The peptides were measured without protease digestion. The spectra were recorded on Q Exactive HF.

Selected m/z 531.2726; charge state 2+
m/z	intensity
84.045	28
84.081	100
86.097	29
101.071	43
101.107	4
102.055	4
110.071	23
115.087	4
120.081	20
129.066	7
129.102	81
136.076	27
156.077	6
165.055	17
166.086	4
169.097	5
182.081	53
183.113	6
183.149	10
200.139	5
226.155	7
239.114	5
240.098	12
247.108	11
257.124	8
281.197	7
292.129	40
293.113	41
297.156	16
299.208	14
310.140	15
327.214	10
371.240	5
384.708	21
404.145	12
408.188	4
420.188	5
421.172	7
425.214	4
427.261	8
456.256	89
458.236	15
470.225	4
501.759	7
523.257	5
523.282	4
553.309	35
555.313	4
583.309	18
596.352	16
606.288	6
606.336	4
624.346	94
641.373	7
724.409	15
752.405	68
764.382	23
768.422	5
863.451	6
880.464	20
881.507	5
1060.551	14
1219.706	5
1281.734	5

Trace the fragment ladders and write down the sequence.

Precursor (2+) at m/z 531.2726: neutral mass 1060.531 Da.

y ions: C-terminus first, starting mass water plus a proton (19.018):
y1 182.081: +163.063 = Y
y2 310.140: +128.059 = Q
y? 606.288: +296.148 = residues not identified by this step
MH+ exceeds the last y ion by 455.25, corresponding to residues not identified by this step

Take a proton (1.007) as the start and read the b series from the N-terminus:
b? 327.214: +326.207 = residues not identified by this step
b? 456.256: +129.042 = E
b? 553.309: +97.053 = P
b? 624.346: +71.037 = A
b? 752.405: +128.059 = Q
b? 880.464: +128.059 = Q
From the last b ion to the whole peptide (MH+ - H2O): 163.06 = Y

These steps get as far as [326.207 Da]EPAQQY, leaving the gaps open.

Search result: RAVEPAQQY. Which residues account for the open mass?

326.207 = RAV (calculated 326.207)
Peptide mass: 1060.530 Da (calculated).

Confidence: firm, 99%
Explained peaks: {"624.35": "b6", "456.26": "b4", "752.41": "b7", "182.08": "y1", "101.07": "Q immonium", "293.11": "y2-NH3", "292.13": "y2-H2O", "553.31": "b5", "84.05": "E-H2O immonium", "136.08": "Y immonium", "880.46": "b8", "297.16": "int(PAQ)", "596.35": "a6", "310.14": "y2", "724.41": "a7", "327.21": "b3", "421.17": "y3-NH3", "606.29": "y5", "420.19": "y3-H2O", "425.21": "int(PAQQ)", "102.06": "E immonium", "606.34": "b6-H2O"}
Probable second peptide in the scan: KAVPKEDIY [z=2] - b2 200.14, b3 299.21, y6 764.38, b7 768.42, y7 863.45, b8 881.51